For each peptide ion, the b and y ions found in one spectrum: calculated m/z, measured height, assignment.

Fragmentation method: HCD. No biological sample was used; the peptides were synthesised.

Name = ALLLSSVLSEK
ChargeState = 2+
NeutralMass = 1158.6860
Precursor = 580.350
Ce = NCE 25
Ion m/z  intensity  ion
147.113  2  y1
185.128  89  b2
276.155  3  y2
298.213  96  b3
363.187  17  y3
411.297  17  b4
431.748  2  y8^2
476.271  9  y4
488.290  26  y9^2
498.329  5  b5
544.832  4  y10^2
575.340  6  y5
662.372  21  y6
684.429  2  b7
749.404  100  y7
797.513  1  b8
862.488  69  y8
975.572  52  y9
//

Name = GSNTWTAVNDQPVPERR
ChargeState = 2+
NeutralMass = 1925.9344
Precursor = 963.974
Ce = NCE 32
Ion m/z  intensity  ion
175.119  45  y1
259.104  3  b3
331.220  29  y2
360.151  21  b4
546.231  4  b5
557.315  16  y4
605.320  7  y10^2
640.839  8  y11^2
647.278  7  b6
691.363  8  y12^2
718.315  8  b7
753.437  21  y6
784.402  11  y13^2
817.384  10  b8
834.926  7  y14^2
881.495  100  y7
891.948  7  y15^2
1046.454  16  b10
1110.565  7  y9
1280.671  8  y11
1381.718  10  y12
1752.830  8  b16
//

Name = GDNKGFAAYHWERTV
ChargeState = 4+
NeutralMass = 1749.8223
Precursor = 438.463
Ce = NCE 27
Ion m/z  intensity  ion
110.071  19  imm H
118.086  4  y1
173.056  16  b2
219.134  2  y2
345.682  2  y5^2
375.235  6  y3
378.189  3  y9^3
414.212  59  y6^2
427.212  2  y10^3
446.219  2  y11^3
472.215  11  b5
488.918  12  y12^3
495.743  40  y7^2
504.278  18  y4
526.932  45  y13^3
531.262  80  y8^2
565.274  24  y14^3
566.780  100  y9^2
619.283  17  b6
640.315  16  y10^2
668.825  50  y11^2
690.357  55  y5
732.873  8  y12^2
827.416  15  y6
990.479  3  y7
1061.516  2  y8
//

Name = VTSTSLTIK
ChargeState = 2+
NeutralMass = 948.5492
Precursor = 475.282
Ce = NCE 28
Ion m/z  intensity  ion
147.113  3  y1
201.123  30  b2
260.197  3  y2
361.245  6  y3
425.748  2  y8^2
474.329  3  y4
561.361  9  y5
662.408  14  y6
749.440  100  y7
850.488  45  y8
//

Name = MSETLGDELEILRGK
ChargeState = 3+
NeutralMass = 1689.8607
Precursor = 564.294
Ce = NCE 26
Ion m/z  intensity  ion
219.080  13  b2
348.122  2  b3
360.235  2  y3
414.769  2  y7^2
449.170  2  b4
473.319  3  y4
479.290  2  y8^2
536.803  2  y9^2
565.314  24  y10^2
586.404  4  y5
621.856  16  y11^2
672.380  32  y12^2
715.446  5  y6
736.901  53  y13^2
780.417  100  y14^2
828.530  2  y7
863.345  1  b8
957.573  2  y8
1129.621  3  y10
//

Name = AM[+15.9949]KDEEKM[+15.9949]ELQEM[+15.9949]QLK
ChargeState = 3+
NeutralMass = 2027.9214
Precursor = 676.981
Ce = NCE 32
Ion m/z  intensity  ion
147.113  56  y1
219.080  58  b2
260.197  31  y2
347.175  9  b3
388.255  16  y3
424.695  11  b7^2
453.242  9  y7^2
462.202  22  b4
498.212  14  b8^2
535.291  39  y4
562.734  27  b9^2
591.244  22  b5
619.276  17  b10^2
655.328  16  y10^2
664.333  61  y5
683.305  11  b11^2
719.849  17  y11^2
747.826  12  b12^2
784.371  34  y12^2
792.392  100  y6
821.344  16  b13^2
841.884  95  y13^2
848.382  34  b7
885.373  11  b14^2
905.476  66  y7
905.932  92  y14^2
1034.519  39  y8
1124.460  6  b9
1181.554  14  y9
1237.544  5  b10
//

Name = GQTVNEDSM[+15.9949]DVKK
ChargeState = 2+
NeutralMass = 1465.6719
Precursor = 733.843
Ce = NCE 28
Ion m/z  intensity  ion
147.113  15  y1
186.087  56  b2
275.208  20  y2
287.135  49  b3
374.276  13  y3
386.203  10  b4
489.303  5  y4
500.246  3  b5
541.245  15  y9^2
590.779  23  y10^2
629.289  6  b6
636.339  4  y5
641.303  68  y11^2
705.332  4  y12^2
723.371  26  y6
744.316  6  b7
838.398  28  y7
967.440  26  y8
1081.483  100  y9
1093.410  4  b10
1180.551  31  y10
1192.479  5  b11
1281.599  36  y11
1320.574  3  b12
//

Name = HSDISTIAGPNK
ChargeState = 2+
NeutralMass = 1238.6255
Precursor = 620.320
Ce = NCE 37
Ion m/z  intensity  ion
147.113  13  y1
225.098  68  b2
261.156  19  y2
340.125  38  b3
358.208  57  y3
377.690  1  b7^2
415.230  100  y4
453.209  27  b4
486.267  62  y5
540.241  9  b5
599.351  14  y6
641.289  24  b6
700.399  10  y7
754.373  14  b7
787.431  21  y8
825.410  10  b8
882.432  13  b9
900.515  16  y9
1015.542  23  y10
1102.574  41  y11
//

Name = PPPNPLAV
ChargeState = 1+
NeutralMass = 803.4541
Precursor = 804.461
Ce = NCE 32
Ion m/z  intensity  ion
195.113  8  b2
399.260  23  y4
406.208  24  b4
503.261  15  b5
513.303  2  y5
610.356  15  y6
616.345  6  b6
687.382  9  b7
707.409  100  y7
//

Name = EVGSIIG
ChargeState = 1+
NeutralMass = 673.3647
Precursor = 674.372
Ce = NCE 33
Ion m/z  intensity  ion
189.123  42  y2
229.118  53  b2
286.140  26  b3
302.207  8  y3
373.172  100  b4
486.256  39  b5
599.340  5  b6
//

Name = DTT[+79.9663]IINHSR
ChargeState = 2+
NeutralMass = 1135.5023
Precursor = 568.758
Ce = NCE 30
Ion m/z  intensity  ion
175.119  10  y1
217.082  11  b2
262.151  9  y2
313.672  5  y5^2
370.214  14  y6^2
398.096  15  b3
399.210  12  y3
511.180  5  b4
513.253  53  y4
626.337  100  y5
739.421  37  y6
//

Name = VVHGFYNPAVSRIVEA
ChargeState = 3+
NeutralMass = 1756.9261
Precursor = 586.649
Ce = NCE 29
Ion m/z  intensity  ion
219.098  3  y2
336.203  7  b3
393.224  3  b4
409.203  6  b7^2
457.730  10  b8^2
471.274  10  y9^2
493.248  3  b9^2
540.293  8  b5
587.351  100  y5
664.349  5  b12^2
674.383  21  y6
703.356  7  b6
720.891  5  b13^2
770.425  8  b14^2
773.452  47  y7
817.399  43  b7
834.946  6  b15^2
844.489  9  y8
941.541  9  y9
//

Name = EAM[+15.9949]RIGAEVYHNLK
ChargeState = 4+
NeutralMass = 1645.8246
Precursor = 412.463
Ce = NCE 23
Ion m/z  intensity  ion
147.113  7  y1
201.087  5  b2
256.153  2  y4^2
260.197  2  y2
325.175  3  y8^3
337.685  4  y5^2
344.182  4  y9^3
374.240  6  y3
387.219  13  y6^2
433.910  45  y11^3
451.740  18  y7^2
482.922  21  y12^3
487.259  29  y8^2
506.601  9  y13^3
511.299  12  y4
515.769  100  y9^2
572.311  6  y10^2
674.362  19  y5
773.430  8  y6
902.473  2  y7
//